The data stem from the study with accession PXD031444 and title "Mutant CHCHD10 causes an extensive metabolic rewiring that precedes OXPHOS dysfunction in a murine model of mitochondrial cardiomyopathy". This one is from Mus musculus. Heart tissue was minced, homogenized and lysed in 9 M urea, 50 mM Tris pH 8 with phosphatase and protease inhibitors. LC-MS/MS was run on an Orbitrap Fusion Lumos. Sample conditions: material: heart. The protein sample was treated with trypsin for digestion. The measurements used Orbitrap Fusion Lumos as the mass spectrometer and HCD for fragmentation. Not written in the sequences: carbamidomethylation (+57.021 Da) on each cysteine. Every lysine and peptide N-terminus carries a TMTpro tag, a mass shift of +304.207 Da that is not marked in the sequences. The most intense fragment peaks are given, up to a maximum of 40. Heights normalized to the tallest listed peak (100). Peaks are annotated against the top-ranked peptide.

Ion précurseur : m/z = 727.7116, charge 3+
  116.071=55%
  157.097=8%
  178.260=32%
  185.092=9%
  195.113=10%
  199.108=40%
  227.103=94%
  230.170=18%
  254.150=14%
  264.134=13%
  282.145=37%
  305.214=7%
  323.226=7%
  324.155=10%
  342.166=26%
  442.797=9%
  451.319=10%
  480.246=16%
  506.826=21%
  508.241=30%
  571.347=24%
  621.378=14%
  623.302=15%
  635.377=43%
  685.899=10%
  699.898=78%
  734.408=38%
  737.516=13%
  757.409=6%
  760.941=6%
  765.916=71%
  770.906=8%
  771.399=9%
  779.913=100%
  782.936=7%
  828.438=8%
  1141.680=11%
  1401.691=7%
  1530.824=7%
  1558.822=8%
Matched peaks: 116.071 -> y1+ +P | 342.166 -> y3+ +PE | 623.302 -> y6+ +PPS | 737.516 -> b1+ +K | 442.797 -> b2++ +F | 506.826 -> b3++ +Q | 1141.680 -> b4+ +E | 571.347 -> b4++ | 635.377 -> b5++ +Q | 699.898 -> b6++ +E | 1558.822 -> b7+ +C | 779.913 -> b7++ | 828.438 -> b8++ +P | 227.103 -> y2-H2O+ | 324.155 -> y3-H2O+ | 508.241 -> y5-H2O+ | 770.906 -> b7-H2O++ | 771.399 -> b7-NH3++ | 1530.824 -> a7+ | 157.097 -> int PS-CO | 185.092 -> int PS | 195.113 -> int PP | 264.134 -> int PPS-H2O | 282.145 -> int PPS | 305.214 -> cleaved tag
Proposed peptide: KFQEQECPPSPEP [0.99]
Matched intensity: 69%; Backbone bonds with an ion: 10 of 12; From protein: Ras-related protein R-Ras2 (Rras2, P62071); Protein positions: 177-189; Cleavage: one end was not made by the enzyme; Stretches of unproven order: P9-S10, P11-E12